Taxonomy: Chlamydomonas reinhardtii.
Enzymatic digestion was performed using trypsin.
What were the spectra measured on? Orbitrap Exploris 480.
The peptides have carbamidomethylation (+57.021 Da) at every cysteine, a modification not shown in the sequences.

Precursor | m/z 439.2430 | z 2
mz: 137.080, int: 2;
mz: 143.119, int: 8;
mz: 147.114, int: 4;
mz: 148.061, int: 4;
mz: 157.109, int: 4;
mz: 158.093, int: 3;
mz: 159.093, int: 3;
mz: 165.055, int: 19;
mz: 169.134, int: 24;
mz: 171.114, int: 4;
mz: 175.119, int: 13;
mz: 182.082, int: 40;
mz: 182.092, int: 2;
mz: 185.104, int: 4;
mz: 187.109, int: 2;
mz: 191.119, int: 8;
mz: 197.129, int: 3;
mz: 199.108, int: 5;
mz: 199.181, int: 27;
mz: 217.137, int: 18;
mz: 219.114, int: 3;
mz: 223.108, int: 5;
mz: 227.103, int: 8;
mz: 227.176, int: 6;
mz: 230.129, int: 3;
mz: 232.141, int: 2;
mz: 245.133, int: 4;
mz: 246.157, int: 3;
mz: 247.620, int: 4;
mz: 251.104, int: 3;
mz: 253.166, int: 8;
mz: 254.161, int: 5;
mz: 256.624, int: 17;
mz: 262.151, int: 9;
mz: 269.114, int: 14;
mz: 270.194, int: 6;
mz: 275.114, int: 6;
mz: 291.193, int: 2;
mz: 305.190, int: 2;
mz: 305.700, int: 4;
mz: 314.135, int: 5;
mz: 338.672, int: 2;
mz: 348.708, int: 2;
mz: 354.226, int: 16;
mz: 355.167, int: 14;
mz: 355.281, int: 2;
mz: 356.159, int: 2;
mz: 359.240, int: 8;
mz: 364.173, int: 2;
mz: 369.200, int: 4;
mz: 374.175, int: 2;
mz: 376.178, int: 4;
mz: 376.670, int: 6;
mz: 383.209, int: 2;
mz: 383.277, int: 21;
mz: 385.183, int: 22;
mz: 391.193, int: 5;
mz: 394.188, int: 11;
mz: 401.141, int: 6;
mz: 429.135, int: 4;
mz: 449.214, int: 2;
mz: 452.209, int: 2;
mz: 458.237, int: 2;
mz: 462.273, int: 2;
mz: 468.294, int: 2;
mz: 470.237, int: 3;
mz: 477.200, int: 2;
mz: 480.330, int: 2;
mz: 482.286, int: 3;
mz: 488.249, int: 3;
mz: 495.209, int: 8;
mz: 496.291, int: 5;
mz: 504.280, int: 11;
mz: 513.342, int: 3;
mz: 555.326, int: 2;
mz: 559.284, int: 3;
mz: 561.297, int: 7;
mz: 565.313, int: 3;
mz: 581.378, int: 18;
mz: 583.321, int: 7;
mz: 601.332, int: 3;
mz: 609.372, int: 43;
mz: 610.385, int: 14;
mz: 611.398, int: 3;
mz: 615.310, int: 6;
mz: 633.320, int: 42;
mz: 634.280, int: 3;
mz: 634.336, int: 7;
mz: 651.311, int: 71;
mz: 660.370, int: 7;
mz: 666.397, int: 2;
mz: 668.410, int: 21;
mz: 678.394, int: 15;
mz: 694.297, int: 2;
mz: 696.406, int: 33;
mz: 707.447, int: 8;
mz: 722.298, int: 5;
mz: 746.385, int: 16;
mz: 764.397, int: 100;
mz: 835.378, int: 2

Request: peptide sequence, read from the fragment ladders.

The precursor is at m/z 439.2430, its charge is 2+, and its neutral mass is 876.471 Da.

Reading from the C-terminal end, the y series starts at water plus a proton (19.018):
y1 182.082: +163.064 = Y
y2 269.114: +87.032 = S
y4 495.209: +226.095 = a mass that would fit E + P
y5 651.311: +156.102 = R
y6 764.397: +113.086 = L/I
Between the last y ion and the whole peptide (MH+): 113.08 = L/I

b series, N-terminal end first, starting from the mass of a proton (1.007):
b2 227.176: +226.169 = maybe L/I + L/I
b3 383.277: +156.101 = R
b4 480.330: +97.053 = P
b5 609.372: +129.042 = E
b6 696.406: +87.034 = S
MH+ less water exceeds the last b ion by 163.06, corresponding to Y

Assigned peptide ILRPESY, theoretical mass 876.471 Da. Telling L from I takes more than these masses.

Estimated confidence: high
Fragment ions:
* 182.082 = y1
* 199.108 = PE-CO internal
* 199.181 = a2
* 227.103 = PE internal
* 227.176 = b2
* 251.104 = y2-H2O
* 254.161 = RP internal
* 269.114 = y2
* 270.194 = LR internal
* 305.190 = b5^2
* 314.135 = PES internal
* 348.708 = b6^2
* 355.281 = a3
* 383.277 = b3
* 470.237 = RPES internal
* 477.200 = y4-H2O
* 480.330 = b4
* 495.209 = y4
* 496.291 = LRPE internal
* 581.378 = a5
* 609.372 = b5
* 634.280 = y5-NH3
* 651.311 = y5
* 668.410 = a6
* 678.394 = b6-H2O
* 696.406 = b6
* 746.385 = y6-H2O
* 764.397 = y6